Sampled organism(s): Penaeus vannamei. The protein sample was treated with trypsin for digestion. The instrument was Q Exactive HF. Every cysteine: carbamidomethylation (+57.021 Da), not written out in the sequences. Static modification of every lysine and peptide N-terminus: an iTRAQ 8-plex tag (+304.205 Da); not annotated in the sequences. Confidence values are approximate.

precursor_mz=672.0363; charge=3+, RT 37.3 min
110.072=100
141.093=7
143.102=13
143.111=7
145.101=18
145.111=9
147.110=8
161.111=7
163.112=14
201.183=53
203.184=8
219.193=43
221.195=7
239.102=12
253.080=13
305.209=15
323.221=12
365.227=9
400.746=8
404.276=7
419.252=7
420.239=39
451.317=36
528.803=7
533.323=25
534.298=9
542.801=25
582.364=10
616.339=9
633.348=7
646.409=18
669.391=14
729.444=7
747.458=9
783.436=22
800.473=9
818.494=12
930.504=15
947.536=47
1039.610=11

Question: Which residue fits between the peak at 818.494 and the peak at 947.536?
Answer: A residue mass of 129.043, that of glutamate (E), matches the observed gap of 129.042.

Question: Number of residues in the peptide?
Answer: 12 residues.

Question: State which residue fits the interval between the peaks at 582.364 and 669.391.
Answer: The gap is 87.027, which matches serine (S), residue mass 87.032.

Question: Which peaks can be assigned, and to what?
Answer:
110.072: imm. H
420.239: b1
451.317: y1
533.323: b2
542.801: b7++
582.364: y2
616.339: b8++
646.409: b3
669.391: y3
729.444: b4-H2O
747.458: b4
783.436: y4
818.494: b5
930.504: y5
947.536: b6

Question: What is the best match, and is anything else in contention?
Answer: DIITAEHFNSMK (confident)

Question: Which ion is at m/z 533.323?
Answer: It is b2 at m/z 533.323: the first 2 residues (DI), charge 1+.